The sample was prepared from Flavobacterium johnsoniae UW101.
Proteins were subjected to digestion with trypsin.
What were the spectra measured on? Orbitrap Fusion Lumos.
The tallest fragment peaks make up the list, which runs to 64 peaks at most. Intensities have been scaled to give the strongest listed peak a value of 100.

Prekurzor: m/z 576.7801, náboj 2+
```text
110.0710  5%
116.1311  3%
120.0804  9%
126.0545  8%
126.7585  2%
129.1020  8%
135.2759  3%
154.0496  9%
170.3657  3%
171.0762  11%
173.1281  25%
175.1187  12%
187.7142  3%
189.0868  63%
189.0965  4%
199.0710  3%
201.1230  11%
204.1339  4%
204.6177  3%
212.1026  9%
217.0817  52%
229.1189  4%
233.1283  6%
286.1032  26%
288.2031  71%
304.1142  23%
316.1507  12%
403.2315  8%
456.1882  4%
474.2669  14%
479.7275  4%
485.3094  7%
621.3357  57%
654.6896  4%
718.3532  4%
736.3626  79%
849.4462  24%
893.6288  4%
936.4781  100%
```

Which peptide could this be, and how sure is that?
SESLDFADLR [0.99]

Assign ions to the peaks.
- 120.0804: imm. F
- 173.1281: int SL-CO
- 175.1187: y1
- 189.0868: a2
- 199.0710: b2-H2O
- 201.1230: int SL
- 217.0817: b2
- 229.1189: int LD
- 286.1032: b3-H2O
- 288.2031: y2
- 304.1142: b3
- 316.1507: int SLD
- 403.2315: y3
- 474.2669: y4
- 621.3357: y5
- 718.3532: y6-H2O
- 736.3626: y6
- 849.4462: y7
- 936.4781: y8

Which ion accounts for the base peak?
The m/z 936.4781 peak is y8, meaning the last 8 residues (SLDFADLR), charge 1+.

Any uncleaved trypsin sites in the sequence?
None present.

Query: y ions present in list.
y1, y2, y3, y4, y5, y6, y7 and y8.

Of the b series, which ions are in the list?
b2 and b3.